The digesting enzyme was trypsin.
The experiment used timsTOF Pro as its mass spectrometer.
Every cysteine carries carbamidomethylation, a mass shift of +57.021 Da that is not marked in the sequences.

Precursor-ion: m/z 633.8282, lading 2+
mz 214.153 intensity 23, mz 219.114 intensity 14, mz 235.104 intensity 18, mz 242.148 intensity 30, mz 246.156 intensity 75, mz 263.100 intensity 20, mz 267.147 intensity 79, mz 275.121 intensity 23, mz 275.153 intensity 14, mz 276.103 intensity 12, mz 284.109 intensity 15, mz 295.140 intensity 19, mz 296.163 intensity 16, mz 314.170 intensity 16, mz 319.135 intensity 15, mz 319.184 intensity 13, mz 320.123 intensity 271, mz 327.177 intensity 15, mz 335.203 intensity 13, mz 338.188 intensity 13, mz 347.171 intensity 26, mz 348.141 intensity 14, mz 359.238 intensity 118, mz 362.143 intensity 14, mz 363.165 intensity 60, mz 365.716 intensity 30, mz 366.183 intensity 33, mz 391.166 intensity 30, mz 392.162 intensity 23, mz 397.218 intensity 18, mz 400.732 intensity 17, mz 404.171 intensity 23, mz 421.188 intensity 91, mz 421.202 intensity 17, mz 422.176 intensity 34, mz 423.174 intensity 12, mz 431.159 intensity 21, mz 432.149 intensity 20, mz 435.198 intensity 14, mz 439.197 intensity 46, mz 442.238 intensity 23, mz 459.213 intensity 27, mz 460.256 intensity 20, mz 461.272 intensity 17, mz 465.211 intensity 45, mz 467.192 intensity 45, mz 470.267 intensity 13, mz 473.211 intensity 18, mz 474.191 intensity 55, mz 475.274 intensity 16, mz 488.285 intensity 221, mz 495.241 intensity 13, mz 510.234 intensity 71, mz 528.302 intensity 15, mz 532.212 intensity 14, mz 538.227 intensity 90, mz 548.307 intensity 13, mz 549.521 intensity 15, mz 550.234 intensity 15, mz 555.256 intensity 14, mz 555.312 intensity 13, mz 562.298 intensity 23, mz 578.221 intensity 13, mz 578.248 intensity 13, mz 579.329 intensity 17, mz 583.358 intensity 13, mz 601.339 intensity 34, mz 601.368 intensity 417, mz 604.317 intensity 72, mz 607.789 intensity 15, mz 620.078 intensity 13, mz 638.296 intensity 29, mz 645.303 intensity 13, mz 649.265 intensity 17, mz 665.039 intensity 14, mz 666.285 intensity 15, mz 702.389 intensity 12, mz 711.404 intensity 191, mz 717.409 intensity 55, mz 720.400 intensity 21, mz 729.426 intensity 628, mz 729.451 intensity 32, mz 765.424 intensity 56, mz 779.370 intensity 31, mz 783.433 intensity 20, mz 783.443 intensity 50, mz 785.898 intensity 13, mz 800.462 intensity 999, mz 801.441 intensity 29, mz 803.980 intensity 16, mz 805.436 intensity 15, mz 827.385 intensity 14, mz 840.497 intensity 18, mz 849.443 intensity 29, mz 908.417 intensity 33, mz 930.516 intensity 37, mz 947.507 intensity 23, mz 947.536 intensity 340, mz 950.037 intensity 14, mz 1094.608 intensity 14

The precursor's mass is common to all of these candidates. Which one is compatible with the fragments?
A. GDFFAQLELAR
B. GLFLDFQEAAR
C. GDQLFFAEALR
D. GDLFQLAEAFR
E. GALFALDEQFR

GDFFAQLELAR, listed as A. The number of matched b and y ions is 15 for A, 1 for B, 5 for C, 1 for D and 2 for E.

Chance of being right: 99%
Peak annotations:
internal QL-CO: 214.15
internal FA: 219.11
internal QL: 242.15
y(2): 246.16
internal DF: 263.10
internal ELA: 314.17
b(3): 320.12
internal FAQ: 347.17
y(3): 359.24
internal FFA: 366.18
y(7)²⁺: 400.73
a(4): 439.20
internal FAQL: 460.26
b(4): 467.19
y(4)-H2O: 470.27
y(4): 488.29
a(5): 510.23
b(5): 538.23
y(5)-H2O: 583.36
y(5): 601.37
a(6): 638.30
b(6)-NH3: 649.27
b(6): 666.29
y(6)-H2O: 711.40
y(6): 729.43
b(7): 779.37
y(7)-NH3: 783.43
y(7): 800.46
b(8): 908.42
y(8)-NH3: 930.52
y(8): 947.54
y(9): 1094.61